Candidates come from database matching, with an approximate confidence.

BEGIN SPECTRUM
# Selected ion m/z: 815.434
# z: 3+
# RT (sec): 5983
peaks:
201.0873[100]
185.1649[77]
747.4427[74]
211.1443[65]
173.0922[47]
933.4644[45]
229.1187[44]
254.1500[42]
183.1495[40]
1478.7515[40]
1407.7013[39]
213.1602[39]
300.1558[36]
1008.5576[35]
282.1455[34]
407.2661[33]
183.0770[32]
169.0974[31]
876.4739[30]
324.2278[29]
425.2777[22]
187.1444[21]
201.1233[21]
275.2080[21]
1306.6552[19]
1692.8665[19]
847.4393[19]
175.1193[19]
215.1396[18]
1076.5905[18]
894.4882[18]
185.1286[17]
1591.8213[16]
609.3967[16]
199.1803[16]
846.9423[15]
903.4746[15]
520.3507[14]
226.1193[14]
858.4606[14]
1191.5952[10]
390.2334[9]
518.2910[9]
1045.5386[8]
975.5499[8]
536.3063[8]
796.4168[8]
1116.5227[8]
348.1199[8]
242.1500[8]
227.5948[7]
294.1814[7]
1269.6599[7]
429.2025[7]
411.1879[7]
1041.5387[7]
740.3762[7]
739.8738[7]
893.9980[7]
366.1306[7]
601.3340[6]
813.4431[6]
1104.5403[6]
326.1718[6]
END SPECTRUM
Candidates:
#1 EAVEPLITLATDDTVEPFLN[+0.9840]KK, near certain, 99%
PTMs: deamidation on N20
Elemental formula: C110H178N24O38
Monoisotopic mass: 2443.2734 Da
Matched intensity: 69%
Backbone bonds with an ion: 15 of 21
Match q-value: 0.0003
Order not shown by the fragments: E1-A2, P5-L6, P17-L19
Fragment assignments:
275.2080  y2 +KK
390.2334  y3 +N[+0.9840]
747.4427  y6 +PFL
876.4739  y7 +E
975.5499  y8 +V
1076.5905  y9 +T
1306.6552  y11 +DD
1407.7013  y12 +T
1478.7515  y13 +A
739.8738  y13(2+)
1591.8213  y14 +L
796.4168  y14(2+)
1692.8665  y15 +T
846.9423  y15(2+)
903.4746  y16(2+) +I
1008.5576  y18(2+) +PL
201.0873  b2 +EA
300.1558  b3 +V
429.2025  b4 +E
858.4606  y7-H2O
894.4882  y16-H2O(2+)
183.0770  b2-H2O
282.1455  b3-H2O
411.1879  b4-H2O
173.0922  a2
183.1495  int. PL-CO
185.1286  int. LA
187.1444  int. IT-CO
201.1233  int. TV
211.1443  int. PL
215.1396  int. IT
229.1187  int. VE
324.2278  int. PLI
326.1718  int. VEP
425.2777  int. PLIT
601.3340  int. PFLN[+0.9840]K
609.3967  int. PLITLA
740.3762  y13(2+) iso1
847.4393  y15(2+) iso1

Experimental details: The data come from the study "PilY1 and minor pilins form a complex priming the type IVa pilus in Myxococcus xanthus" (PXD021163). Organism: Myxococcus xanthus DK 1622. Sample details: strain: DK1622 derivative. Digestion protease: trypsin. The mass spectrometer used for acquisition was Q Exactive.